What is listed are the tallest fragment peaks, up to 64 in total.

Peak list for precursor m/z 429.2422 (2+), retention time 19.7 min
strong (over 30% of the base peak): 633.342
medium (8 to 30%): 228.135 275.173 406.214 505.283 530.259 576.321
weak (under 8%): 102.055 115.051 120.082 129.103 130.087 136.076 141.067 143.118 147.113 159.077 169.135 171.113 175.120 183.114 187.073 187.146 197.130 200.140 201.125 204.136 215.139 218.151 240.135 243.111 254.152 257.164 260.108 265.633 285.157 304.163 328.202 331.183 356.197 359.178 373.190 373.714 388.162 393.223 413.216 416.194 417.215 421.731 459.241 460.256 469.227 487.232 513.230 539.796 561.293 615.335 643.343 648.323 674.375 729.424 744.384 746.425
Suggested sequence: LTLPEER
Estimated probability: 0.90
Theoretical neutral mass: 856.4654 Da; Intensity explained: 15%; Backbone bonds with an ion: 5 of 6; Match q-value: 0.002; From protein: Flagellar assembly factor FliW (fliW, A0A4P6HIB4); Residues: 16-22; Measured neutral mass: 856.470 Da
Peaks accounted for: y4+ = 530.259, y5+ = 643.343, y6+ = 744.384, b2-H2O+ = 197.130, y2+ = 304.163, b2+ = 215.139, a2+ = 187.146, y1+ = 175.120, y4++ = 265.633, imm E = 102.055, y4-NH3+ = 513.230

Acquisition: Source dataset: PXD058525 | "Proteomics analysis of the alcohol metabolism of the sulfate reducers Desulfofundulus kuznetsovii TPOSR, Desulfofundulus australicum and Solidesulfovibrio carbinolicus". The proteins were cleaved with trypsin. For these measurements the instrument was Orbitrap Exploris 480 and fragmentation was done by HCD.